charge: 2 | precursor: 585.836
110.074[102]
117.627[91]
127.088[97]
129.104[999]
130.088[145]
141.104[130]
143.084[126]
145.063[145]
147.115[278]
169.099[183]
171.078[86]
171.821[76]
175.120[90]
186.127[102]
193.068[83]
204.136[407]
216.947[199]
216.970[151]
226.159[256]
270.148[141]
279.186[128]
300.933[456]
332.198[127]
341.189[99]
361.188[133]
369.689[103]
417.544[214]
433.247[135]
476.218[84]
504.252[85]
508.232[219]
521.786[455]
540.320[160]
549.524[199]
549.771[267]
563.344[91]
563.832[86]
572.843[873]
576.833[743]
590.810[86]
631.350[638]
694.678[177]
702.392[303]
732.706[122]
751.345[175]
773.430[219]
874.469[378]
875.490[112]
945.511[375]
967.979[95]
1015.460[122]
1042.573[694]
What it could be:
- KPATAAPTTGAGK: 99%
Molecular formula: C50H87N15O17 | Organism: Leuconostoc gelidum | Residues the ladder does not order: P7-T8, G10-A11
Fragment annotation: 147.115 [y1]; 204.136 [y2]; 332.198 [y4]; 433.247 [y5]; 631.350 [y7]; 702.392 [y8]; 773.430 [y9]; 874.469 [y10]; 945.511 [y11]; 1042.573 [y12]; 521.786 [y12++]; 226.159 [b2]; 540.320 [b6]; 129.104 [y1-H2O]; 130.088 [y1-NH3]; 186.127 [y2-H2O]; 279.186 [b3-H2O]; 576.833 [parent-H2O++]; 141.104 [int(PA-CO)]; 143.084 [int(AA)]; 169.099 [int(PA)]; 270.148 [int(PAT)]; 341.189 [int(PATA)]

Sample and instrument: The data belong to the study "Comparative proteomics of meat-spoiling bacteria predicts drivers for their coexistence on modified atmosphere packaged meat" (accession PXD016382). The peptides come from proteins digested with trypsin. The fragmentation method was HCD, and the measurements were made on Q Exactive HF-X.